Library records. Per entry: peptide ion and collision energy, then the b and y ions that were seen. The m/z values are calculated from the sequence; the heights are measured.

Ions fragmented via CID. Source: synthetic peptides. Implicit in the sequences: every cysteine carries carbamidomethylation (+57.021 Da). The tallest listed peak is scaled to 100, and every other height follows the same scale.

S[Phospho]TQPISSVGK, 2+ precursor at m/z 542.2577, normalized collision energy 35
204.134	1	y2
269.053	3	b2
303.203	1	y3
344.205	24	y7²⁺
390.235	6	y4
397.112	23	b3
408.235	4	y8²⁺
477.267	11	y5
494.165	100	b4
590.351	3	y6
607.249	5	b5
687.404	82	y7
694.281	3	b6
815.462	2	y8
880.381	2	b8

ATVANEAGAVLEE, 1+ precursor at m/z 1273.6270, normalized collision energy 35
489.255	1	y4
560.293	2	y5
586.283	5	b6
617.314	8	y6
657.320	6	b7
688.351	11	y7
714.342	5	b8
785.379	30	b9
817.394	4	y8
884.447	100	b10
931.437	10	y9
997.531	60	b11
1002.474	9	y10
1101.542	9	y11
1126.574	92	b12

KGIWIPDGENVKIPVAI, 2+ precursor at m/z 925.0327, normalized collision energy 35
299.208	3	b3
302.207	4	y3
399.260	40	y4
485.287	11	b4
491.800	3	y9²⁺
498.761	2	b9²⁺
512.344	11	y5
520.311	2	y10²⁺
555.783	1	b10²⁺
577.824	1	y11²⁺
598.371	76	b5
605.317	3	b11²⁺
626.351	2	y12²⁺
640.439	11	y6
669.364	7	b12²⁺
682.893	2	y13²⁺
695.424	4	b6
725.906	54	b13²⁺
739.508	5	y7
774.433	12	b14²⁺
775.932	10	y14²⁺
810.451	44	b7
823.967	34	b15²⁺
832.475	4	y15²⁺
853.551	28	y8
859.485	61	b16²⁺
860.985	11	y16²⁺
867.472	5	b8
982.593	2	y9
996.515	10	b9
1039.615	22	y10
1110.558	9	b10
1154.642	3	y11
1209.626	31	b11
1251.694	74	y12
1337.721	21	b12
1364.778	6	y13
1450.805	100	b13
1550.858	4	y14
1720.963	2	y16

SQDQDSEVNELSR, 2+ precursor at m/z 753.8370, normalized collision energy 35
216.098	6	b2
262.151	21	y2
331.125	11	b3
359.198	5	y6²⁺
375.235	30	y3
423.719	2	y7²⁺
459.183	10	b4
504.278	25	y4
574.210	30	b5
588.778	1	y10²⁺
618.321	100	y5
646.292	14	y11²⁺
661.242	8	b6
710.321	5	y12²⁺
717.389	59	y6
790.285	14	b7
846.432	33	y7
889.353	26	b8
933.464	64	y8
1003.396	9	b9
1048.491	53	y9
1132.439	15	b10
1176.549	21	y10
1245.523	15	b11
1291.576	64	y11
1332.555	7	b12

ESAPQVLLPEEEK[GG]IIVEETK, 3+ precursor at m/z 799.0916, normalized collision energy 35
506.246	9	y4
537.314	3	y8²⁺
605.314	12	y5
612.299	3	b6
666.356	3	y10²⁺
718.398	15	y6
725.383	9	b7
730.878	3	y11²⁺
779.404	100	y12²⁺
782.896	3	b13²⁺
831.482	6	y7
835.946	94	y13²⁺
838.467	6	b8
839.438	3	b14²⁺
892.488	61	y14²⁺
942.022	18	y15²⁺
945.515	3	b16²⁺
1006.052	9	y16²⁺
1054.578	36	y17²⁺
1090.096	6	y18²⁺
1125.081	3	b19²⁺
1133.612	3	y19²⁺

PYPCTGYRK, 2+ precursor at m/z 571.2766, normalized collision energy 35
261.123	6	b2
262.153	1	y4²⁺
303.214	14	y2
392.692	7	y6²⁺
441.219	100	y7²⁺
466.277	3	y3
498.224	2	b8²⁺
518.207	13	b4
522.750	3	y8²⁺
523.299	13	y4
624.346	4	y5
676.276	1	b6
784.377	3	y6
839.339	2	b7
881.430	82	y7
995.440	3	b8

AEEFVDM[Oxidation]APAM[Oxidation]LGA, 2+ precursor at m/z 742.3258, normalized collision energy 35
330.130	5	b3
407.196	4	y4
477.198	8	b4
478.233	3	y5
575.286	43	y6
576.266	67	b5
646.323	36	y7
691.293	9	b6
793.358	6	y8
838.329	37	b7
908.385	100	y9
909.366	79	b8
1007.454	10	y10
1154.522	11	y11

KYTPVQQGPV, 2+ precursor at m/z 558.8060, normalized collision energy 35
215.139	12	y2
272.160	11	y3
292.166	10	b2
359.200	1	b6²⁺
393.213	74	b3
400.219	11	y4
423.229	2	b7²⁺
451.740	1	b8²⁺
490.266	4	b4
500.267	13	b9²⁺
528.278	35	y5
589.334	31	b5
627.346	3	y6
717.393	18	b6
724.399	100	y7
825.446	7	y8
845.452	22	b7
902.473	24	b8

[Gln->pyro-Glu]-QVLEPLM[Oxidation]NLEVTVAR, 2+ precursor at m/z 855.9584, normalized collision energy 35
246.156	3	y2
324.192	4	b3
345.224	4	y3
446.272	23	y4
453.234	6	b4
545.341	11	y5
581.318	2	y10²⁺
629.845	100	y11²⁺
663.371	4	b6
674.383	16	y6
694.366	39	y12²⁺
750.908	21	y13²⁺
787.467	5	y7
800.442	2	y14²⁺
810.407	5	b7
901.510	17	y8
924.450	2	b8
1037.534	8	b9
1048.546	11	y9
1161.630	1	y10
1166.576	4	b10
1258.682	35	y11
1265.645	10	b11
1366.692	2	b12
1536.798	2	b14

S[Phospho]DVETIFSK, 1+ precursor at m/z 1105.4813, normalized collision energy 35
381.213	26	y3
382.101	2	b3
494.297	14	y4
511.144	1	b4
595.345	38	y5
612.191	1	b5
724.388	37	y6
725.275	6	b6
823.456	100	y7
872.344	6	b7
938.483	41	y8
959.376	4	b8

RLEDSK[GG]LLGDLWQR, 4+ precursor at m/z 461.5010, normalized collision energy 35
175.119	3	y1
245.132	26	y3²⁺
257.635	1	b4²⁺
270.192	2	b2
301.674	16	y4²⁺
303.178	63	y2
357.205	4	b8³⁺
359.188	5	y5²⁺
376.212	2	b9³⁺
387.698	18	y6²⁺
399.235	5	b3
414.554	6	b10³⁺
422.220	7	b6²⁺
444.240	23	y7²⁺
452.249	34	b11³⁺
478.762	23	b7²⁺
489.257	71	y3
500.782	7	y8²⁺
514.262	57	b4
525.271	1	y12³⁺
535.304	36	b8²⁺
556.962	5	b13³⁺
562.965	2	y13³⁺
563.814	11	b9²⁺
601.294	5	b5
602.341	4	y4
621.328	100	b10²⁺
621.851	75	y9²⁺
665.367	2	y10²⁺
677.870	64	b11²⁺
717.368	13	y5
722.881	1	y11²⁺
770.910	4	b12²⁺
774.389	3	y6

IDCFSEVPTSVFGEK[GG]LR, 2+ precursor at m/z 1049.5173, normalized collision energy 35
389.149	1	b3
530.341	3	y3
623.249	2	b5
659.383	1	y4
716.405	7	y5
738.396	6	y12²⁺
752.292	3	b6
851.360	10	b7
863.473	11	y6
935.462	4	y15²⁺
962.542	3	y7
992.975	1	y16²⁺
1150.621	2	y9
1235.561	1	b11
1247.674	100	y10
1346.743	11	y11
1382.630	1	b12
1475.785	3	y12
1562.817	3	y13